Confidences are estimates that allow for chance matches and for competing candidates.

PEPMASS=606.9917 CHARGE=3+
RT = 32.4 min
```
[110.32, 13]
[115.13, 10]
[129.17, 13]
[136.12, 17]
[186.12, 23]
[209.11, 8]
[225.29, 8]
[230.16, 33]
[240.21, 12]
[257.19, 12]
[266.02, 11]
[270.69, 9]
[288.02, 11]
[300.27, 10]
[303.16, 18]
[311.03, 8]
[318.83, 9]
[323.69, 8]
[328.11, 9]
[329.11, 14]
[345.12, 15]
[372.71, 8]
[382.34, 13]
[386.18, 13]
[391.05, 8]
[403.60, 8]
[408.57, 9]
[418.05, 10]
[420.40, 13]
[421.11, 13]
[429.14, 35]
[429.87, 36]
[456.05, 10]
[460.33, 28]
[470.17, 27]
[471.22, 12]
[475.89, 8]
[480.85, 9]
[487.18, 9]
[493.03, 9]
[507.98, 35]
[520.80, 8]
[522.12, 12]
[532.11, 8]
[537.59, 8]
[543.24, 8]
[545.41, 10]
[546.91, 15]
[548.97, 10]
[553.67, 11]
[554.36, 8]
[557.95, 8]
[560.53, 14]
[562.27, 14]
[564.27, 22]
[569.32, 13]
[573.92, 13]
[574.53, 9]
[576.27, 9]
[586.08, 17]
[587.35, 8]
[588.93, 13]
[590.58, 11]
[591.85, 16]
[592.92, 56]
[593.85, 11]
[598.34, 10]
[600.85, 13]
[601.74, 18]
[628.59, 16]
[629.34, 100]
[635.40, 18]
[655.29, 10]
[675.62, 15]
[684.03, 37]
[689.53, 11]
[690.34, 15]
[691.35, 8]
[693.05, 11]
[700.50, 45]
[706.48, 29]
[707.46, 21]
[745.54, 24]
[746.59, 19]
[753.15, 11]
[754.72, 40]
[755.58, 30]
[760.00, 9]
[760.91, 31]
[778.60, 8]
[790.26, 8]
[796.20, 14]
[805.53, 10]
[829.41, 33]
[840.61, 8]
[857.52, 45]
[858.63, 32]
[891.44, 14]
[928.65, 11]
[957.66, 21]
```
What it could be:
1) [+43.0058]-AAIHQAAGQAPATKGDRL, probability 85%
Modified residues: carbamylation on the N-terminus | Stretches of unproven order: H4-Q5, P11-A12, T13-K14, G15-L18
Ion assignments: y12++ 592.92, y8 857.52, y15+++ 507.98, y15++ 760.91, b7 706.48, y4 460.33, b2 186.12, b5 564.27, b6 635.40, y13++ 628.59, b9 891.44, b8++ 382.34, y9 928.65, y6 689.53, b1 115.13, y8-NH3 840.61

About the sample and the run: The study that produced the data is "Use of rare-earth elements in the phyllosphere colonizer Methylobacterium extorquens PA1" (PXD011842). The sample is from Methylorubrum extorquens PA1. Sample details: strain: PA1; material: bacterial cells. Proteolysis: trypsin. Spectra from Orbitrap Fusion, fragmentation method HCD. MS2 resolution: low (0.5 m/z tolerance).